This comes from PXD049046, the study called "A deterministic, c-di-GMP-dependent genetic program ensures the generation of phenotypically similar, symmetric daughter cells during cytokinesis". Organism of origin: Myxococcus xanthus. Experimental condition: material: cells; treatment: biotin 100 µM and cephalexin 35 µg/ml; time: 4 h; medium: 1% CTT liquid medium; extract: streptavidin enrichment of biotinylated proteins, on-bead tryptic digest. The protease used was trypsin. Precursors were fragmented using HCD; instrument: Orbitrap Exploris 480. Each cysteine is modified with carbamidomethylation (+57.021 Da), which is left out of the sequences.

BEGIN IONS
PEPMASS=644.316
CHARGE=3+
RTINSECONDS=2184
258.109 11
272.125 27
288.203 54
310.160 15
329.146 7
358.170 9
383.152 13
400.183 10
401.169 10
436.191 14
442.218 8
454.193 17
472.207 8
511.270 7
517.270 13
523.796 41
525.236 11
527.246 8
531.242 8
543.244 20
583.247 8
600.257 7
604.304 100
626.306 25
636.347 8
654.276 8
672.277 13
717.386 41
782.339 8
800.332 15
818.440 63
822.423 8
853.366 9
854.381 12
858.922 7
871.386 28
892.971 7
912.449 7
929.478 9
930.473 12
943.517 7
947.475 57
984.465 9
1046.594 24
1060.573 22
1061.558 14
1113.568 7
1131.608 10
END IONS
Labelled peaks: y5 at 604.30; y7 at 818.44; y8 at 947.48; y2 at 288.20; y6 at 717.39; b9 at 871.39; b3 at 272.13; y9 at 1060.57; b6 at 543.24; b5-H2O at 454.19; b8 at 800.33; y4 at 517.27; b7 at 672.28; b4-H2O at 383.15; b6-H2O at 525.24; internal EQ at 258.11; internal AAEQ at 400.18; y10 at 1131.61; b4 at 401.17; b9-H2O at 853.37; y8-H2O at 929.48; b10 at 984.47; b7-H2O at 654.28; b8-H2O at 782.34; b5 at 472.21; y10-H2O at 1113.57; internal AEQ at 329.15
Candidate sequences: {"EAAEAAEQALETLSNDIR": "firm, 99%"}
Calculated monoisotopic mass: 1929.9280 Da
Backbone bonds with an ion: 13 of 17
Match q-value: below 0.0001